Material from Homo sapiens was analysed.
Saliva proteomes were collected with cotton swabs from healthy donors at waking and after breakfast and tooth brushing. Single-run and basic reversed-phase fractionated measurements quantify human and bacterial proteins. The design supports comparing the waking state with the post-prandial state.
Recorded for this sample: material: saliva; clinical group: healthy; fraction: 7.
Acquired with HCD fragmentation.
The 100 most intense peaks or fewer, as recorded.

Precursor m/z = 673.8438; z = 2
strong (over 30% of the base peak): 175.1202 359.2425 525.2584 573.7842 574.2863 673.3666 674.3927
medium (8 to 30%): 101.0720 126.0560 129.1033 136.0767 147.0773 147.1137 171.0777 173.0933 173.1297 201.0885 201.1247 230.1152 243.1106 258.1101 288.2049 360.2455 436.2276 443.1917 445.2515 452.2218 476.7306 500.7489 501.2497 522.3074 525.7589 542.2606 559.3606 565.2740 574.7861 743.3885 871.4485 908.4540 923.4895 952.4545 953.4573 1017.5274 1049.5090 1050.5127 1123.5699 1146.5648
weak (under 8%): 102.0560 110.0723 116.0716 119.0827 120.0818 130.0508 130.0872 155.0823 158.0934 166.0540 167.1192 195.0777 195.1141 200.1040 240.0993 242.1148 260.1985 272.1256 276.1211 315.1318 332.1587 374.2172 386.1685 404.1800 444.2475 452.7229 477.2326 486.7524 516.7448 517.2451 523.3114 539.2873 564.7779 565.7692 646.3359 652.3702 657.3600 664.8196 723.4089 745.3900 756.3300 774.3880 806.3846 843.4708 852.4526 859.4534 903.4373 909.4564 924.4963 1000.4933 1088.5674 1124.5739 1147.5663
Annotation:
147.0773,y1+ +Q
276.1211,y2+ +E
404.1800,y3+ +Q
756.3300,y6+ +NTH
952.4545,y8+ +PV
476.7306,y8++
1049.5090,y9+ +P
525.2584,y9++
1146.5648,y10+ +P
573.7842,y10++
201.1247,b2+ +TV
130.0508,y1-NH3+
258.1101,y2-H2O+
386.1685,y3-H2O+
516.7448,y9-NH3++
564.7779,y10-H2O++
565.2740,y10-NH3++
173.1297,a2+
646.3359,int(PPVNTH)
101.0720,Q immonium
102.0560,E immonium
110.0723,H immonium
477.2326,y8++ iso1
517.2451,y9-NH3++ iso1
525.7589,y9++ iso1
574.2863,y10++ iso1
574.7861,y10++ iso2
953.4573,y8+ iso1
1050.5127,y9+ iso1
1147.5663,y10+ iso1
Putative IDs:
1. TVPPPVNTHQEQ (prob. 0.99)
Precursor mass error: +7.7 ppm
Cleavages seen: 7 of 11
Protein: Involucrin (IVL, P07476)
Residues: 22-33
Precursor neutral mass: 1345.673 Da
Residues the ladder does not order: T1-V2, P5-V6, N7-H9